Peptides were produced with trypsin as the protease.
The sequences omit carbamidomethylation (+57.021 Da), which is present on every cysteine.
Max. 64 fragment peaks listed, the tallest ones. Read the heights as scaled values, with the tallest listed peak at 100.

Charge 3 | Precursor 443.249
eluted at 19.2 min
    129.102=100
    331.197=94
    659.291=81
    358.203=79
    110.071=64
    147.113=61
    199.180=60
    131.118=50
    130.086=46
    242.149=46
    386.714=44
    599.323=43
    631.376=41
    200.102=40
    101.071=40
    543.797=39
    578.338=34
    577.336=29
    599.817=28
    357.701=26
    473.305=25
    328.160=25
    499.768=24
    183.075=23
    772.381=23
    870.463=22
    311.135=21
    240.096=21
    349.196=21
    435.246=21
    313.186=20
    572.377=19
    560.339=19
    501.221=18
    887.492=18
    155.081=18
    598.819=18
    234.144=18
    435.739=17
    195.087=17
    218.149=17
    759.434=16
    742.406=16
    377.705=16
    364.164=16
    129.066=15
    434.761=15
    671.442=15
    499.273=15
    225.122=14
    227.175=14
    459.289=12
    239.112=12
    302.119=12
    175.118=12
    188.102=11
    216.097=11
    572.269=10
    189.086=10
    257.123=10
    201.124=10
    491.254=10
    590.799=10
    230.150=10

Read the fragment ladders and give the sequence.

In neutral form, the 3+ precursor at m/z 443.249 has a mass of 1326.725 Da.

Series: y; read from: C-terminus; start: water plus a proton (19.018):
y1 147.113: +128.095 = K
y2 234.144: +87.031 = S
y3 331.197: +97.053 = P
y4 459.289: +128.092 = K
y5 560.339: +101.050 = T
y6 631.376: +71.037 = A
y7 759.434: +128.058 = Q
y8 887.492: +128.058 = Q
Final y -> MH+: 440.24 = a stretch of undetermined residues

For the b series, read from the N-terminus and start from a proton (1.007):
b2 242.149: +241.142 = a gap, perhaps L/I + Q
b3 313.186: +71.037 = A

b 313.186 plus y 887.492 differs from the neutral mass plus two protons by 128.06 = Q

So far the sequence reads (241.142 Da)AQQQATKPSK, with masses in place of the unread parts.

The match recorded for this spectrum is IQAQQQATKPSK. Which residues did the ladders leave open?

241.142 Da is IQ, whose residues add up to 241.143.
Its calculated mass is 1326.726 Da, and the precursor gives 1326.725.

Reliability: high
Annotation: 101.07: imm Q; 129.10: y1-H2O; 130.09: y1-NH3; 147.11: y1; 225.12: b2-NH3; 230.15: y4++; 234.14: y2; 242.15: b2; 313.19: b3; 328.16: internal QAQ; 331.20: y3; 435.25: y8-H2O++; 435.74: y8-NH3++; 459.29: y4; 499.27: b9++; 499.77: y9-NH3++; 543.80: y10++; 560.34: y5; 598.82: y11-H2O++; 631.38: y6; 742.41: y7-NH3; 759.43: y7; 870.46: y8-NH3; 887.49: y8
Probably co-isolated: IISAHGCK (2+, m/z 443.23): 227.18: b2; 364.16: y3; 501.22: y4; 659.29: y6; 772.38: y7